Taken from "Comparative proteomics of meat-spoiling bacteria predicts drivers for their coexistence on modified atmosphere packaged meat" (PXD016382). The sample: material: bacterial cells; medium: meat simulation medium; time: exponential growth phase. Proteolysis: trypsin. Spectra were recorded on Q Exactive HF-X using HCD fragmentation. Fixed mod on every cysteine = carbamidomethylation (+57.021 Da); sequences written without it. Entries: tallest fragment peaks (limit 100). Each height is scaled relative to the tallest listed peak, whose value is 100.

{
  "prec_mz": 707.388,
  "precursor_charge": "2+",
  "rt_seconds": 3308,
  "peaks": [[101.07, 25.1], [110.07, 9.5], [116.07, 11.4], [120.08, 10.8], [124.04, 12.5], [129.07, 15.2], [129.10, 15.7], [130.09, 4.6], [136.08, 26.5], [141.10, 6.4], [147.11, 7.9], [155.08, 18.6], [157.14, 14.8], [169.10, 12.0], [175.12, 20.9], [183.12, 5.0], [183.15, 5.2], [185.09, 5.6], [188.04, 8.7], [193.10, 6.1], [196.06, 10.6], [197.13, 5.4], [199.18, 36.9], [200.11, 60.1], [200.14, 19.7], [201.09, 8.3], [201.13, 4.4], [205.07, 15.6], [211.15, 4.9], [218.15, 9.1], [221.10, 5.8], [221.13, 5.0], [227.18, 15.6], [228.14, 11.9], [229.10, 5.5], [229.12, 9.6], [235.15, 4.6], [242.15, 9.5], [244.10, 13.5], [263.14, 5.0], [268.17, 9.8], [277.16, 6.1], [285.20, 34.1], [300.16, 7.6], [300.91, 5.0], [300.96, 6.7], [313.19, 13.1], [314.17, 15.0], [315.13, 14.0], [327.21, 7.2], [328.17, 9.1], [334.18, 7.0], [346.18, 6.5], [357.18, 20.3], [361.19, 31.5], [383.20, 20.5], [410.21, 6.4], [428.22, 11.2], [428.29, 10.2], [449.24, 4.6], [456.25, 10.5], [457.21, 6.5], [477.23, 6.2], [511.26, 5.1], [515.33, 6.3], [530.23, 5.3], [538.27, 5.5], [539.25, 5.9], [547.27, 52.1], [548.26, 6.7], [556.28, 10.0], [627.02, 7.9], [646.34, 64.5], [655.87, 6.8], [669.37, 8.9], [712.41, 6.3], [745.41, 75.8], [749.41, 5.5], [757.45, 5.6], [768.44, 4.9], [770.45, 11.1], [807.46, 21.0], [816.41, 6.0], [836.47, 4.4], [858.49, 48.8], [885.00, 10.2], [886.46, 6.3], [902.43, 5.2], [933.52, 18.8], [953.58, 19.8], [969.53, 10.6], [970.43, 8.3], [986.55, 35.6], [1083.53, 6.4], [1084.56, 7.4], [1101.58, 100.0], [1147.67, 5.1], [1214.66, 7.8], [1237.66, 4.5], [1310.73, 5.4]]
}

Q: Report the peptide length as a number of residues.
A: Length: 13 residues.

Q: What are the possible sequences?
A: AGAIDQLVVWGER
Chance of being right: 0.99

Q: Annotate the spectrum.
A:
y9	1101.58
y6	745.41
y5	646.34
b3	200.11
y4	547.27
y7	858.49
y8	986.55
a4	285.20
y3	361.19
a2	101.07
y1	175.12
int IDQ	357.18
b2	129.07
int DQ	244.10
b4	313.19
b5	428.22
y8-17	969.53
int DQLV	456.25
b6	556.28
int QL	242.15
b7	669.37
y10	1214.66
y9-17	1084.56
b5-18	410.21
b6-17	539.25
b6-18	538.27
b8	768.44

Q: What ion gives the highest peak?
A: The peak at m/z 1101.58 comes from y9, that is, the last 9 residues (DQLVVWGER), charge 1+.

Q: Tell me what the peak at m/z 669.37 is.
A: That's b7 at m/z 669.37, in other words the first 7 residues (AGAIDQL), charge 1+.

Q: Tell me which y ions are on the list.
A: y1, y3, y4, y5, y6, y7, y8, y9 and y10.

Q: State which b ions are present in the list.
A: b2, b3, b4, b5, b6, b7 and b8.